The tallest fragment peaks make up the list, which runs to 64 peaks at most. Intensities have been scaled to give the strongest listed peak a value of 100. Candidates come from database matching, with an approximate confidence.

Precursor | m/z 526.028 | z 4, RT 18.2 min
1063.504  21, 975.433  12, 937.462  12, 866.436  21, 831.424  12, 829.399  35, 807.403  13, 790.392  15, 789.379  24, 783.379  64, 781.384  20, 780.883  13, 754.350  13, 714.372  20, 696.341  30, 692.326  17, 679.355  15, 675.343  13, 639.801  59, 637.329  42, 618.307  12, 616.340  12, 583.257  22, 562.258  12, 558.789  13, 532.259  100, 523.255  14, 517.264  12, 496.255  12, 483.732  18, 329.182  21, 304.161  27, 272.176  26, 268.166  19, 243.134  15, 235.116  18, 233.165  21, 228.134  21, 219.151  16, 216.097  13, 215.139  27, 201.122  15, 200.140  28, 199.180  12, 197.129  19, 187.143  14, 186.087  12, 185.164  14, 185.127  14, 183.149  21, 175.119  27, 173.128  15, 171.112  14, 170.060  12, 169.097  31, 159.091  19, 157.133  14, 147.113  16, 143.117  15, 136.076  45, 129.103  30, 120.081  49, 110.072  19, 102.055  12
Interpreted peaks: 147.113 -> y1+ +K, 171.112 -> y3++ +PP, 714.372 -> y6+ +GC(cam)R, 829.399 -> y7+ +N(deam), 483.732 -> y8++ +H, 1063.504 -> y9+ +P, 532.259 -> y9++, 637.329 -> y11++ +PI, 780.883 -> y14++ +DAT, 215.139 -> b2+ +IT, 329.182 -> b3+ +N, 129.103 -> y1-H2O+, 197.129 -> b2-H2O+, 187.143 -> a2+, 110.072 -> imm H, 781.384 -> y14++ isotope
Peptide candidates:
1) ITNIVDATPIPHN(deam)GC(cam)RPPK, probability 0.98
Calculated monoisotopic mass: 2100.0786 Da | Share of listed intensity explained: 31% | Protein match: Small ribosomal subunit protein uS11 (rpsK, P66367) | Location: 107-125

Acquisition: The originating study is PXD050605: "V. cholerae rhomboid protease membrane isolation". The sample derives from Vibrio cholerae O1 biovar El Tor str. N16961. Enzymatic digestion was performed using trypsin. These spectra were measured on Orbitrap Fusion Lumos.